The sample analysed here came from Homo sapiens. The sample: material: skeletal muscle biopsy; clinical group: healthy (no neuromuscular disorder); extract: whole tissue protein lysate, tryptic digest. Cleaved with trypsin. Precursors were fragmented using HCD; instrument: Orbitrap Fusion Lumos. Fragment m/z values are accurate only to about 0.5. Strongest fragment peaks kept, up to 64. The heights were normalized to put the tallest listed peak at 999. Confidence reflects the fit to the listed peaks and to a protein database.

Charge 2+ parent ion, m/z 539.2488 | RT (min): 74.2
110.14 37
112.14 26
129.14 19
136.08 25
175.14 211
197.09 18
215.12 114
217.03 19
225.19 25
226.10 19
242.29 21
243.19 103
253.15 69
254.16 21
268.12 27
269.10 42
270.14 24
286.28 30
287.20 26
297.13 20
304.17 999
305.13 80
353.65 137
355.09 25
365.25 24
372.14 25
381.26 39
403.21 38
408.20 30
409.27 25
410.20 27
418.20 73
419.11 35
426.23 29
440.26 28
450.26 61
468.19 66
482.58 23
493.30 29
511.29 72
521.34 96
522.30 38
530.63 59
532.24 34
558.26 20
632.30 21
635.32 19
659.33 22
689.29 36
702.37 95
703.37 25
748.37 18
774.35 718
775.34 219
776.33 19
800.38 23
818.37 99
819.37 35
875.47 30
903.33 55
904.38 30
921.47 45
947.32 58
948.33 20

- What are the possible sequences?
  LEEMRDER (fairly high)

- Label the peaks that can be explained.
  175.14 y(1); 215.12 a(2); 225.19 b(2)-18; 243.19 b(2); 304.17 y(2); 353.65 y(5)(2+); 372.14 b(3); 418.20 y(6)(2+); 558.26 y(4)-17; 659.33 b(5); 689.29 y(5)-17; 774.35 b(6); 775.34 b(6) iso1; 818.37 y(6)-17; 819.37 y(6)-17 iso1; 903.33 b(7); 904.38 b(7) iso1; 947.32 y(7)-17; 948.33 y(7)-17 iso1